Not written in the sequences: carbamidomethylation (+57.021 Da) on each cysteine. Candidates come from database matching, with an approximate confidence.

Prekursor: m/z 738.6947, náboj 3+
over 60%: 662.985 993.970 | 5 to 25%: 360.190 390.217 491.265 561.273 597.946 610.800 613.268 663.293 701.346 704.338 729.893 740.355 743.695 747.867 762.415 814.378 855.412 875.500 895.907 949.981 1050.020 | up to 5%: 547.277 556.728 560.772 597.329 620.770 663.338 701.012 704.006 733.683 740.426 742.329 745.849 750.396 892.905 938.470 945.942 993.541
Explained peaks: 360.190 = internal PVY, 390.217 = y3, 491.265 = y4, 662.985 = y17 3+, 745.849 = y13 2+, 762.415 = y7, 814.378 = y14 2+, 875.500 = y8, 895.907 = y15 2+, 993.970 = y17 2+
Matches:
  NIPVYHCCTGHLGTLTWGK - probable
PTMs: only the fixed ones | Molecular formula: C98H148N28O27S2 | Theoretical neutral mass: 2213.0510 Da | Mass error: +5.1 ppm | Matched intensity: 60% | Cleavages seen: 8 of 18 | Neutral mass: 2213.062 Da | Stretches of unproven order: N1-I2, P3-V4, C7-H11, G13-L15, W17-K19

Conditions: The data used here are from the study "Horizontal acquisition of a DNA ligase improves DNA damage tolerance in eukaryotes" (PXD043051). This sample is of Adineta vaga origin. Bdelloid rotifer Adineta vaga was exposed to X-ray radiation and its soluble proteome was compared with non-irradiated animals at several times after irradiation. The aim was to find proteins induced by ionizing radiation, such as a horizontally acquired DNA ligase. Conditions of this sample: material: whole animal soluble protein extract. Peptides were produced with trypsin as the protease. The spectra were recorded on timsTOF Pro.